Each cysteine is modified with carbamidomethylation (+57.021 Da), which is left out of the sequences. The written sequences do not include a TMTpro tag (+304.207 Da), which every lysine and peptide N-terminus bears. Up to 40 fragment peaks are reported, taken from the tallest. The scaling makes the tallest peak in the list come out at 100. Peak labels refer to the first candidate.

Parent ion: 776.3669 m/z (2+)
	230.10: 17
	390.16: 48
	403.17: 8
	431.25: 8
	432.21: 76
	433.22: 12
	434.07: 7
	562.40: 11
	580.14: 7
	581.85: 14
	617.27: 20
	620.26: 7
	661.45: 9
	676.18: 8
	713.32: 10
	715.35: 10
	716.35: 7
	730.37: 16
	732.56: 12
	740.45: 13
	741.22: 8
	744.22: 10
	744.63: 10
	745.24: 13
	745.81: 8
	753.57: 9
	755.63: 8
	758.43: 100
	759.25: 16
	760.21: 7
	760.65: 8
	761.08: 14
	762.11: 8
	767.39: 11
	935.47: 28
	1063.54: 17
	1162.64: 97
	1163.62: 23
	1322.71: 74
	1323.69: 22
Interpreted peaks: {"y2": 230.10, "y3": 390.16, "y5": 617.27, "b3": 620.26, "precursor-H2O(2+)": 767.39, "b6": 935.47, "b7": 1063.54, "b8": 1162.64, "b8 M+1": 1163.62, "b9": 1322.71, "b9 M+1": 1323.69}
Call: EADTDVQVCPN
P(correct): 0.99
Intensity explained: 45%
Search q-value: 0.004
Protein match: tRNA (guanine(27)-N(2))-dimethyltransferase (TRMT1L, Q7Z2T5)
Residues: 231-241
Taxon: Homo sapiens
Peptide ends: one end was not made by the enzyme

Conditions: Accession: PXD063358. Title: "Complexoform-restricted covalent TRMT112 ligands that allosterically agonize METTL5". Organism: Homo sapiens. Ramos cells treated with competitors (50 µM, 3 h) then alkyne probes (10 µM, 1 h); lysate click-conjugated to biotin-azide, streptavidin-enriched, on-bead trypsin digest, TMT labelled, fractionated; C18 nanoLC, Orbitrap MS3-based TMT quantification. Recorded for this sample: strain: Ramos; material: cells; extract: streptavidin enrichment of probe-labelled proteins (protein-directed ABPP); method: TMT multiplex, MS3, Orbitrap; multiplexed conditions: DMSO or competitors FWG-1A, FWG-1B, FWG-2A, FWG-2B (50 µM, 3 h) followed by alkyne probes FWG-3A, FWG-3B, FWG-4A, FWG-4B (10 µM, 1 h); fraction: 02. Enzyme: trypsin. Fragmented using CID. Fragment tolerance: 0.5 m/z.